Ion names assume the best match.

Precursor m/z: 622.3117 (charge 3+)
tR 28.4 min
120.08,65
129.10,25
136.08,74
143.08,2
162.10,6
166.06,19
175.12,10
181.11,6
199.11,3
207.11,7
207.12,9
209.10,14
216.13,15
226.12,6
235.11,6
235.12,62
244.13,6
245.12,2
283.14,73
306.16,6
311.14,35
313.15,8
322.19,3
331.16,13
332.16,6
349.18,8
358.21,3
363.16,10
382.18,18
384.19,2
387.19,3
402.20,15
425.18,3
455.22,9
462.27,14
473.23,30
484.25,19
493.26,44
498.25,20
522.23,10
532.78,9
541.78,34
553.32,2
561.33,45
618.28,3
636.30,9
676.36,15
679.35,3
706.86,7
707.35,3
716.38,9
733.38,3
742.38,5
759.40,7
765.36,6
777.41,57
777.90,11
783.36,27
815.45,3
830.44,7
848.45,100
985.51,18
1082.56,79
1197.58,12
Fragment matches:
y1	175.12
y3	349.18
y4	462.27
y5	561.33
y6	676.36
y7	777.41
y8	848.45
y9	985.51
y9(2+)	493.26
y10	1082.56
y10(2+)	541.78
y11	1197.58
y13(2+)	706.86
y14(2+)	742.38
y15(2+)	777.90
b2	311.14
b3	382.18
b7	783.36
y2-NH3	245.12
y3-NH3	332.16
y7-H2O	759.40
y8-H2O	830.44
y9-H2O(2+)	484.25
y10-H2O(2+)	532.78
b5-H2O	522.23
b7-H2O	765.36
a2	283.14
internal AA	143.08
internal HA-CO	181.11
internal YA-CO	207.11
internal PH-CO	207.12
internal HA	209.10
internal SK	216.13
internal YA	235.11
internal PH	235.12
internal KD	244.13
internal PHA	306.16
internal SKD-H2O	313.15
internal SKD	331.16
internal AASK	358.21
internal ATDV	387.19
internal ASKD	402.20
internal HATD	425.18
imm(F)	120.08
imm(Y)	136.08
Peptide call: FYAASKDPHATDVISSR 99%
PTMs: none
Precursor mass error: +0.9 ppm
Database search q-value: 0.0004
Neutral mass: 1863.913 Da
Residues the ladder does not order: F1-Y2, S5-K6

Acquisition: Proteins were digested with trypsin. Measured on Orbitrap Fusion.